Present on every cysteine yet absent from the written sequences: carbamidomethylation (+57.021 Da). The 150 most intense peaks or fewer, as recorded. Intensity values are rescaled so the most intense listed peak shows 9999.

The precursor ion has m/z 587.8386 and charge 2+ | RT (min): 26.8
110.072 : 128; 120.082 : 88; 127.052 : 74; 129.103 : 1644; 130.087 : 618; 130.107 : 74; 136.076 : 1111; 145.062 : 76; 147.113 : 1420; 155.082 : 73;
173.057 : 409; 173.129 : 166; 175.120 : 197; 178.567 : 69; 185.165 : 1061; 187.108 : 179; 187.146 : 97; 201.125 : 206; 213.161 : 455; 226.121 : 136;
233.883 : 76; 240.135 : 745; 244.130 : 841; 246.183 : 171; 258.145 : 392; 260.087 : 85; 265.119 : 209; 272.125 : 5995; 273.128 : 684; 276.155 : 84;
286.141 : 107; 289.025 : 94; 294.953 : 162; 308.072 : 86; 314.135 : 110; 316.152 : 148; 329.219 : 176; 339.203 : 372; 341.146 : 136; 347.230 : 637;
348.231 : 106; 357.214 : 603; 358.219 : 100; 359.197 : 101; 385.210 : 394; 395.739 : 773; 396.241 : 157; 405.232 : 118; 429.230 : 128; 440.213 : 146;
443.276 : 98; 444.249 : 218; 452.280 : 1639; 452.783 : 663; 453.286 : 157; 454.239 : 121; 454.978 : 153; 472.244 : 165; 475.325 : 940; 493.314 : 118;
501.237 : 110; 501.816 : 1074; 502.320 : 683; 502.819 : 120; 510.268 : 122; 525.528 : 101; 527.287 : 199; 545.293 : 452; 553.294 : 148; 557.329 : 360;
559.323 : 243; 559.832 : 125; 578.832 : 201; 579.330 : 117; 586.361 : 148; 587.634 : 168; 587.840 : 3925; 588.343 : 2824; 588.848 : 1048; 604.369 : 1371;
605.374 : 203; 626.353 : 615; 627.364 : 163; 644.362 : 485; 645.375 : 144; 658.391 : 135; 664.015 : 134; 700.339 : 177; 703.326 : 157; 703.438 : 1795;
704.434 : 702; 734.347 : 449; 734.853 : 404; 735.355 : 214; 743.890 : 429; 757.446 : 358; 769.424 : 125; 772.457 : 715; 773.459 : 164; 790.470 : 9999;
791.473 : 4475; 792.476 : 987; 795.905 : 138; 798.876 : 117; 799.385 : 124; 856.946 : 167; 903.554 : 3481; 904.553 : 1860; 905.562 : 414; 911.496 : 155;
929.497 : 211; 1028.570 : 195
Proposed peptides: {"GDVISVEKTVK": "almost certain, 99%"}
Elemental formula: C51H91N13O18 | Calculated monoisotopic mass: 1173.6605 Da | Error: +1.8 ppm | Explained intensity: 83% | Bond coverage: 9 of 10 | Source protein: Integrin-linked kinase-associated serine/threonine phosphatase 2C (ILKAP, Q9H0C8) | Residues: 178-188 | Taxon: Homo sapiens | Measured neutral mass: 1173.663 Da | Order taken from the database: G1-D2
Marked peaks:
* 129.103 = y1-H2O
* 130.087 = y1-NH3
* 130.107 = y1-H2O isotope
* 145.062 = a2
* 147.113 = y1
* 173.057 = b2
* 173.129 = internal IS-CO
* 185.165 = internal VI-CO
* 187.108 = internal SV
* 201.125 = internal IS
* 213.161 = internal VI
* 240.135 = internal EK-H2O
* 244.130 = a3
* 246.183 = y2
* 258.145 = internal EK
* 272.125 = b3
* 273.128 = b3 isotope
* 316.152 = internal SVE
* 329.219 = y3-H2O
* 347.230 = y3
* 348.231 = y3 isotope
* 357.214 = a4
* 358.219 = a4 isotope
* 385.210 = b4
* 395.739 = y7++
* 396.241 = y7++ isotope
* 443.276 = y8-H2O++
* 444.249 = a5
* 452.280 = y8++
* 452.783 = y8++ isotope
* 453.286 = y8++ 2nd isotope
* 472.244 = b5
* 475.325 = y4
* 501.816 = y9++
* 502.320 = y9++ isotope
* 502.819 = y9++ 2nd isotope
* 578.832 = p-H2O++
* 579.330 = p-H2O++ isotope
* 587.840 = p++
* 588.343 = p++ isotope
* 588.848 = p++ 2nd isotope
* 604.369 = y5
* 605.374 = y5 isotope
* 703.438 = y6
* 772.457 = y7-H2O
* 773.459 = y7-H2O isotope
* 790.470 = y7
* 791.473 = y7 isotope
* 792.476 = y7 2nd isotope
* 903.554 = y8
* 904.553 = y8 isotope
* 905.562 = y8 2nd isotope
* 929.497 = b9
* 1028.570 = b10

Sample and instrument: organism=Homo sapiens. Digestion protease: trypsin. Which fragmentation method? HCD.